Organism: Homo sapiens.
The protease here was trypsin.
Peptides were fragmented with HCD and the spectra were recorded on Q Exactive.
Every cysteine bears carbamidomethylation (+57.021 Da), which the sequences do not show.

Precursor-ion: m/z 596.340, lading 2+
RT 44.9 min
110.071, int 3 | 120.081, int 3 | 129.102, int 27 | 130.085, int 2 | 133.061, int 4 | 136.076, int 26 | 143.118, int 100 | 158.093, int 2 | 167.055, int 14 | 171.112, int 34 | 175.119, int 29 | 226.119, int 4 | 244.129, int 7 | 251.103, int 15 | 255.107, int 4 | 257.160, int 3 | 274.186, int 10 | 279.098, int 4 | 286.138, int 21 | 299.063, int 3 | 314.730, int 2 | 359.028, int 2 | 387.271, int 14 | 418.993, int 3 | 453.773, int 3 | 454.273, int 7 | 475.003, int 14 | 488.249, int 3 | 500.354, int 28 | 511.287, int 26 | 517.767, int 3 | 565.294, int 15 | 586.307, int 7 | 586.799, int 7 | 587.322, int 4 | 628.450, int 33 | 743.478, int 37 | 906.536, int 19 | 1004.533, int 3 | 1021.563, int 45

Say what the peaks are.
175.119,y1
274.186,y2
387.271,y3
500.354,y4
628.450,y5
314.730,y5++
743.478,y6
906.536,y7
453.773,y7++
1021.563,y8
511.287,y8++
171.112,b2
286.138,b3
158.093,y1-NH3
257.160,y2-NH3
1004.533,y8-NH3
143.118,a2
244.129,int DK
251.103,int DY-CO
279.098,int DY
136.076,immonium Y

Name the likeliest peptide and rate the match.
GIDYDKLIVR, high, 99%

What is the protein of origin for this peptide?
Tryptophan--tRNA ligase, cytoplasmic (WARS1, P23381), residues 97 to 106.